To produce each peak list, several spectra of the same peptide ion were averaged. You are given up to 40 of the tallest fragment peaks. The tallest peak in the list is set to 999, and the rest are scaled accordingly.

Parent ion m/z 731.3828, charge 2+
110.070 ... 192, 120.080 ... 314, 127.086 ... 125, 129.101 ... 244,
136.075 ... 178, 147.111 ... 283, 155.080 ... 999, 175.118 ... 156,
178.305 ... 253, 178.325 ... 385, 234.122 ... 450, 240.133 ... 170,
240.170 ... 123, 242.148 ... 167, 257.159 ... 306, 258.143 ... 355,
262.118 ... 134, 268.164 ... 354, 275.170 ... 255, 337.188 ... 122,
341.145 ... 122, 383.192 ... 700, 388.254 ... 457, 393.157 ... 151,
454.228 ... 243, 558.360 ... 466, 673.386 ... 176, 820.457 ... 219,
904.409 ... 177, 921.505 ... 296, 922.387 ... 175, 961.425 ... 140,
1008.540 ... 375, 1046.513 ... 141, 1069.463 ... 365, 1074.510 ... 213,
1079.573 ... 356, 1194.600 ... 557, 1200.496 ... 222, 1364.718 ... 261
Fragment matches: 147.111 y1 +K | 275.170 y2 +Q | 388.254 y3 +I | 558.360 y5 +GI | 673.386 y6 +D | 820.457 y7 +F | 921.505 y8 +T | 1008.540 y9 +S | 1079.573 y10 +A | 1194.600 y11 +D | 1364.718 y13 +GI | 155.080 b2 +PG | 268.164 b3 +I | 383.192 b4 +D | 454.228 b5 +A | 904.409 b9 | 961.425 b10 +G | 1074.510 b11 +I | 129.101 y1-H2O | 257.159 y2-H2O | 258.143 y2-NH3 | 127.086 a2 | 240.170 a3 | 1046.513 a11 | 242.148 IQ internal | 120.080 imm. F
Assignment: PGIDASTFDGIIQK
Confidence in the match: high, 99%
Modified residues: none
Elemental formula: C65H104N16O22
Monoisotopic mass: 1460.7511 Da
From protein: Peroxiredoxin OsmC (osmC, P0C0L2)
Residues: 107-120
Species: Escherichia coli
Order taken from the database: none

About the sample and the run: The sample material stems from Escherichia coli. The spectra were recorded with HCD fragmentation.